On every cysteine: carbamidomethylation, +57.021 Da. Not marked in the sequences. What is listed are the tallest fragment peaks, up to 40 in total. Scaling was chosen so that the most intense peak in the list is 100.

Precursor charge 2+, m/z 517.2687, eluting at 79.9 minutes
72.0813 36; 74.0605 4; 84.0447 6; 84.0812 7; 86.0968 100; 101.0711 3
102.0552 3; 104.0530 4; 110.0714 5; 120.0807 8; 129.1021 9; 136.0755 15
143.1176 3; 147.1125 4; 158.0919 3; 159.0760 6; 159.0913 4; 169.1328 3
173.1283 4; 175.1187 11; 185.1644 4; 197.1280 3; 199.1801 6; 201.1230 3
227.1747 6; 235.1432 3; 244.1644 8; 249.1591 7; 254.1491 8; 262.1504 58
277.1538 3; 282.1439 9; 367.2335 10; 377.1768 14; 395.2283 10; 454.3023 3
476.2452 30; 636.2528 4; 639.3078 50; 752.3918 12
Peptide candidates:
  (-17.03)-QAVLYVDSR | 99%
Theoretical neutral mass: 1032.5240 Da; Error: -1.1 ppm; Explained intensity: 78%; Backbone bonds with an ion: 6 of 8; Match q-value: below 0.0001; From protein: Ketimine reductase mu-crystallin (Crym, O54983); Protein's organism: Mus musculus; Observed mass: 1032.523 Da; Order not shown by the fragments: Q1-V3
Ions assigned:
immonium V	72.0813
a1+	84.0447
immonium L/I	86.0968
immonium Q	101.0711
immonium Y	136.0755
y1-NH3+	158.0919
y1+	175.1187
internal LY-CO	249.1591
a3+	254.1491
y2+	262.1504
internal LY	277.1538
b3+	282.1439
a4+	367.2335
y3+	377.1768
b4+	395.2283
y4+	476.2452
y5+	639.3078
y6+	752.3918

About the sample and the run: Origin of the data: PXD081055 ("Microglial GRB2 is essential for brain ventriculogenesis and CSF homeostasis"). Source organism: Mus musculus. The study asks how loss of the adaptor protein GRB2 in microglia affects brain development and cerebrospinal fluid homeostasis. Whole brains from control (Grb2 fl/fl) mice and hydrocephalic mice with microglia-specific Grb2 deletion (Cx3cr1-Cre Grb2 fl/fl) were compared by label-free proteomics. Experimental condition: material: whole brain; genotype: microglia-specific Grb2 knockout (Cx3cr1-Cre Grb2 fl/fl); health: hydrocephalus. The digesting enzyme was trypsin. Spectra were acquired by HCD fragmentation; the instrument was Q Exactive Plus.